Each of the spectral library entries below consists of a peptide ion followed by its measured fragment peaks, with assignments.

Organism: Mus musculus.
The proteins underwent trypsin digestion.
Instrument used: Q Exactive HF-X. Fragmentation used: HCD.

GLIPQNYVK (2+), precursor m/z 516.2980
72.081   19.7 <V immonium>; 74.061   5.8; 84.045   6.5 <Q-NH3 immonium>
84.081   26.0 <K-NH3 immonium>; 86.097   100.0 <L/I immonium>; 87.056   1.4 <N immonium>
88.040   1.2; 101.071   3.2 <Q immonium>; 101.107   2.2 <K immonium>
102.055   3.4; 104.053   4.9; 110.071   12.7
110.861   1.3; 112.087   1.4; 115.087   2.5
120.081   14.7; 129.102   26.4 <y1-H2O>; 130.065   2.6
130.086   8.8 <y1-NH3>; 136.076   11.2 <Y immonium>; 143.082   2.0
143.118   16.4 <a2>; 147.113   14.1 <y1>; 155.082   1.4
157.097   2.7; 157.134   3.5; 159.092   1.5
167.117   2.0; 171.113   15.1 <b2>; 173.128   4.1
175.119   5.5; 183.149   2.9 <internal-IP-CO>; 185.092   1.2
185.129   1.5; 185.166   2.9; 187.107   2.9
187.143   1.7; 197.130   1.5; 199.180   4.2 <internal-LI-CO>
201.123   3.6; 204.134   1.4; 211.143   1.8 <internal-IP>
213.087   3.6; 215.139   2.1; 217.136   3.1
226.118   6.1 <internal-PQ>; 227.176   1.4 <internal-LI>; 235.145   1.2
239.174   2.6; 242.148   1.4; 243.136   1.3
246.181   2.1 <y2>; 254.112   1.5; 267.117   1.6
278.115   1.7 <internal-NY>; 278.152   5.0; 284.197   1.7 <b3>
286.141   1.8; 288.203   1.9; 310.175   2.1
331.197   1.8; 340.160   6.5 <internal-PQN>; 366.183   1.5
374.702   24.6 <y6++>; 377.182   1.6 <internal-NYV>; 398.205   1.2
400.204   3.7; 405.988   1.3; 409.248   2.5 <y3>
410.419   1.6; 410.476   1.4; 429.702   3.7
442.711   6.4; 451.717   30.1; 452.291   2.2
468.236   1.6; 470.304   2.5; 475.226   2.8
483.733   1.9; 484.746   2.3; 490.234   7.3
493.749   5.0; 497.754   1.6; 498.257   2.0
500.759   2.9; 501.017   1.7; 503.226   7.6 <internal-PQNY>
506.761   11.1; 507.254   11.2; 523.287   4.7 <y4>
545.301   1.8; 574.302   2.3; 591.273   2.5
602.292   3.4 <internal-PQNYV>; 620.312   1.4; 651.341   2.7 <y5>
748.396   27.4 <y6>; 817.449   1.6; 828.391   1.9
858.399   2.7
Reliability: 99%

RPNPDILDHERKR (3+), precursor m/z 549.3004
129.102   100.0; 130.087   15.1; 136.077   6.0
141.102   11.9; 147.113   35.0; 147.272   6.5
157.108   9.0 <y1-H2O>; 169.097   10.6; 175.119   42.3 <y1>
209.091   11.9; 217.728   26.1; 218.150   15.0
226.119   32.4; 230.160   8.6 <y3++>; 239.095   15.0
240.135   8.2; 244.129   13.4; 248.160   7.3
261.155   49.3; 283.177   8.1; 302.797   8.0
313.673   13.1; 363.212   57.3 <y5++>; 368.893   7.2
369.218   13.1; 392.656   9.2; 410.669   16.0
419.739   6.7; 433.248   16.7; 433.743   15.9
442.255   13.7; 447.704   10.0; 456.708   23.8
475.683   8.1; 476.688   20.3; 484.694   42.0
485.692   67.4; 491.263   8.3; 496.592   9.1
500.269   12.2; 507.771   8.7; 512.311   11.2
528.624   8.4; 528.948   14.6; 533.805   17.3 <y8++>
534.731   13.7; 537.620   8.4; 537.948   9.6
538.283   11.6; 539.733   12.1; 540.733   42.3
541.308   14.5; 543.293   41.6 <prec-H2O+++>; 543.624   55.5 <prec-NH3+++>
562.308   12.6; 580.279   20.0 <b5>; 609.322   8.7
615.324   8.0; 626.347   43.5; 633.352   20.8
634.335   8.1; 670.684   7.9; 676.352   10.1
676.704   10.2; 693.184   7.1; 700.038   7.6
736.388   18.8 <b12++>; 739.418   37.8; 745.392   9.9 <y12++>
751.384   8.8; 754.452   13.0; 760.402   10.0
764.389   32.4; 810.488   19.1; 838.493   49.9
921.479   31.9 <b8>; 922.468   13.3; 924.511   8.9
952.530   11.8; 953.515   18.0 <y7>; 970.370   11.5
Reliability: 98%

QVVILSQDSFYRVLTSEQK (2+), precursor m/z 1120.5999
182.130   4.6; 183.113   10.6; 200.139   34.1 <a2>
210.123   7.3 <b2-H2O>; 211.108   4.0 <b2-NH3>; 213.161   4.5 <internal-VI>
228.134   50.4 <b2>; 240.135   5.5; 257.160   11.5 <y2-H2O>
258.144   18.5 <y2-NH3>; 275.171   20.0 <y2>; 282.183   4.0
309.191   20.7 <b3-H2O>; 310.174   11.7 <b3-NH3>; 312.230   3.7 <internal-VVI>
327.202   71.4 <b3>; 341.219   6.7; 386.204   9.3 <y3-H2O>
395.264   10.3; 404.212   6.6 <y3>; 412.294   5.9 <a4>
422.276   11.8 <b4-H2O>; 423.261   20.9 <b4-NH3>; 440.286   36.7 <b4>
454.305   5.8; 491.245   26.8 <y4>; 535.365   4.0 <b5-H2O>
536.345   8.7 <b5-NH3>; 553.371   12.8 <b5>; 592.293   32.5 <y5>
623.382   3.4 <b6-NH3>; 640.407   3.9 <b6>; 679.367   3.4 <y11++>
705.377   12.6 <y6>; 804.448   7.9 <y7>; 844.414   10.9 <y14++>
865.475   3.9 <b8-H2O>; 883.475   5.4 <b8>; 900.960   11.5 <y15++>
927.470   3.4; 943.513   3.4 <y8-NH3>; 948.508   3.6 <y16-H2O++>
957.507   17.3 <y16++>; 957.996   13.9; 960.547   11.0 <y8>
978.499   4.3; 1007.035   20.7 <y17++>; 1048.061   3.5 <y18-NH3++>
1056.564   5.2 <y18++>; 1057.080   5.8; 1059.120   6.2
1102.600   3.6; 1103.089   9.4; 1103.575   14.7
1106.572   3.8 <y9-NH3>; 1111.604   41.7 <prec-H2O++>; 1112.093   100.0 <prec-NH3++>
1114.558   3.5; 1123.614   10.0 <y9>; 1243.228   4.8
1244.216   3.6; 1270.671   8.2 <y10>; 1271.657   5.5
1295.635   3.6; 1328.669   3.6; 1340.696   3.7 <y11-NH3>
1357.713   34.5 <y11>; 1405.749   3.9; 1413.672   3.6
1436.760   5.8 <b12>; 1454.724   3.9 <y12-H2O>; 1455.729   4.9 <y12-NH3>
1456.697   3.8; 1472.732   21.9 <y12>; 1518.800   4.4 <b13-NH3>
1526.768   3.5; 1535.843   6.4 <b13>; 1536.811   5.1
1541.741   4.6; 1559.755   5.9; 1583.780   6.8 <y13-NH3>
1600.802   18.7 <y13>; 1621.890   3.6; 1631.881   5.1 <b14-NH3>
1632.863   4.4; 1648.892   14.9 <b14>; 1654.815   5.9
1669.829   6.7 <y14-H2O>; 1670.823   11.7 <y14-NH3>; 1687.829   68.7 <y14>
1732.922   3.6 <b15-NH3>; 1749.955   9.4 <b15>; 1782.891   4.0 <y15-H2O>
1783.893   7.0 <y15-NH3>; 1800.916   49.4 <y15>; 1836.995   5.2 <b16>
1914.016   23.8 <y16>; 1949.006   5.2 <b17-NH3>; 1966.039   15.2 <b17>
2013.056   10.7 <y17>
Reliability: 99%

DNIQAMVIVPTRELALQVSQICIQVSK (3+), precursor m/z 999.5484
212.066   7.6 <b2-H2O>; 213.050   6.7 <b2-NH3>; 228.134   16.2 <internal-NI>
230.077   100.0 <b2>; 234.145   16.5 <y2>; 242.150   19.0 <internal-IQ>
272.114   9.6; 283.141   7.4; 298.139   6.8
301.150   7.2; 314.170   9.9 <internal-ELA>; 315.166   17.7 <a3>
315.203   16.9 <y3-H2O>; 329.145   61.2; 329.183   7.0 <internal-SQI>
331.146   7.9 <internal-QAM>; 333.214   13.3 <y3>; 340.161   8.8
343.161   28.5 <b3>; 427.257   8.2 <internal-ELAL>; 442.227   12.0
444.240   7.6 <y4-NH3>; 453.249   7.2; 455.224   11.2
461.272   17.4 <y4>; 471.217   13.2 <b4>; 507.216   7.9
511.248   8.2; 524.247   13.4 <b5-H2O>; 525.228   17.3 <b5-NH3>
526.246   6.5; 533.208   7.6; 542.256   39.0 <b5>
543.274   12.4; 554.296   7.6; 574.356   9.8 <y5>
624.336   10.2; 637.331   9.4; 656.266   18.5 <b6-NH3>
668.377   7.0 <internal-PTRELA>; 673.300   20.6 <b6>; 677.364   24.9 <y6>
719.414   7.4; 735.937   6.7; 750.420   7.2
755.339   18.3 <b7-NH3>; 766.409   6.8; 772.370   23.4 <b7>
790.105   40.0; 790.442   68.2 <y7>; 823.127   12.6
843.485   8.1; 865.745   8.9; 868.428   9.1 <b8-NH3>
879.476   12.7; 880.505   8.5; 885.447   9.8 <b8>
908.008   16.1 <y16++>; 909.521   12.4; 918.509   10.3 <y8>
922.522   6.9; 950.492   13.9; 957.552   12.1
958.037   12.3; 1005.540   48.4 <y9>; 1007.062   59.9 <y18++>
1027.556   10.2; 1056.598   40.5 <y19++>; 1058.085   7.4
1063.575   10.4 <b10-H2O>; 1078.611   14.3; 1104.615   31.0 <y10>
1111.613   6.7; 1113.144   60.9 <y20++>; 1121.664   9.2
1162.679   45.2 <y21++>; 1175.669   7.0; 1176.662   11.1
1184.658   68.8; 1215.655   7.7 <y11-NH3>; 1220.723   10.4
1223.697   6.8; 1228.199   40.1 <y22++>; 1229.678   11.7
1232.659   13.0 <y11>; 1263.716   47.5 <y23++>; 1290.699   7.1
1291.224   9.1; 1319.746   13.1; 1327.740   16.2 <y24++>
1345.729   6.6 <y12>; 1380.140   6.7; 1416.746   6.5 <b26-H2O++>
1430.162   7.8; 1470.879   6.7; 1471.858   6.5
1651.865   11.2 <b15>; 1652.893   9.7; 1764.987   8.0 <b16>
1765.966   7.6
Reliability: 99%

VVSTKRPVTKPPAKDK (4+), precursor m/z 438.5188
122.694   5.4; 129.102   63.8 <y1-H2O>; 130.086   13.2 <y1-NH3>
147.113   14.5 <y1>; 161.092   6.4; 171.149   100.0 <a2>
187.108   5.5 <y3-NH3++>; 199.143   17.2 <b2>; 212.947   6.9
216.526   32.7; 230.149   7.4 <internal-TK>; 262.139   6.4 <y2>
297.192   5.7 <internal-PAK>; 301.080   4.8; 302.840   7.6
319.186   11.3 <y6-H2O++>; 328.192   66.1 <y6++>; 376.729   5.1
390.235   7.6 <y3>; 394.250   5.5; 407.237   6.1
410.732   7.4; 412.212   5.5; 432.757   5.2
449.775   32.3; 473.280   6.3 <internal-STKR>; 489.298   18.0 <y13+++>
498.300   17.7; 509.272   8.4 <internal-PPAKD>; 512.307   12.5
518.312   66.0 <y14+++>; 526.077   6.6; 527.280   13.8
540.309   6.9 <y5-H2O>; 545.663   6.7; 547.835   6.1
551.332   23.1 <y15+++>; 558.324   49.0 <y5>; 582.367   7.4
637.362   11.8 <y6-H2O>; 646.394   6.1; 655.375   71.1 <y6>
669.403   7.3; 683.426   5.8; 703.913   7.0
704.405   8.7; 710.461   7.8; 712.912   14.6
733.439   7.3 <y13++>; 733.944   9.2 <y13++ 13C>; 752.448   9.4
753.442   14.6; 776.959   13.3 <y14++>; 783.463   7.6 <y7>
787.469   9.0; 898.546   44.3; 899.532   18.7
997.606   8.7; 1190.654   6.3; 1521.450   5.7
Reliability: 99%

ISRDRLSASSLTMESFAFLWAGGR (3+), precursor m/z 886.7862
197.129   23.0; 198.089   20.7; 200.140   47.4
212.103   43.5; 215.140   20.2; 226.119   47.0
226.156   22.0; 228.135   32.6; 244.166   26.9
251.151   24.9; 267.117   21.4; 283.145   27.2
293.115   21.2; 325.189   23.6; 360.201   21.2 <y4>
472.248   42.0 <b4>; 537.292   21.6 <b10++>; 546.284   45.6 <y5>
593.836   22.2 <b11++>; 644.859   19.3; 659.365   25.9 <y6>
709.875   21.0 <b13++>; 740.953   40.2; 774.397   76.2 <b14++>
800.397   22.3; 806.437   44.7 <y7>; 817.919   27.0 <b15++>
856.441   24.5; 867.433   25.1; 869.467   33.8
871.443   32.5; 874.424   24.1; 875.432   29.1
876.796   26.4; 877.462   93.3 <y8>; 880.790   100.0 <prec-H2O+++>
883.451   29.2; 891.454   36.9 <b16++>; 891.972   27.9
913.470   31.1; 926.966   24.4 <b17++>; 927.471   46.3 <b17++ 13C>
929.450   24.8; 930.473   37.0; 941.499   35.5
942.481   28.3; 951.494   21.9; 985.982   20.9
986.504   22.6; 987.487   23.1; 992.497   21.2
994.496   19.3; 995.476   27.6; 1000.506   32.3 <b18++>
1001.503   37.8; 1010.493   21.0; 1011.512   23.5
1012.527   27.1; 1024.547   47.8 <y9>; 1038.519   20.0
1039.518   27.8; 1043.535   21.5; 1050.022   22.8
1054.557   19.8; 1056.539   29.6 <b10-NH3>; 1057.046   43.4 <b19++>
1059.025   22.0; 1059.530   31.2; 1070.530   37.3
1073.545   22.8; 1084.535   20.8; 1085.546   20.9 <y20-NH3++>
1094.053   36.2 <y20++>; 1094.555   53.0 <y10-NH3>; 1096.564   24.4
1098.556   24.9; 1102.567   21.8; 1107.545   21.8
1111.571   83.1 <y10>; 1119.543   31.3; 1135.571   22.3
1136.564   25.7; 1138.556   23.8; 1140.585   22.9
1150.589   21.0; 1151.583   22.1 <y21++>; 1169.607   20.6 <b11-NH3>
1185.599   31.3 <b21++>; 1199.623   46.1; 1201.588   21.7
1213.612   19.6; 1218.598   30.3; 1223.612   26.8
1240.599   43.6 <y11>; 1241.622   39.0; 1243.640   24.1
1299.636   25.7; 1371.639   40.1 <y12>; 1372.673   30.5
1472.716   30.7 <y13>
Reliability: 99%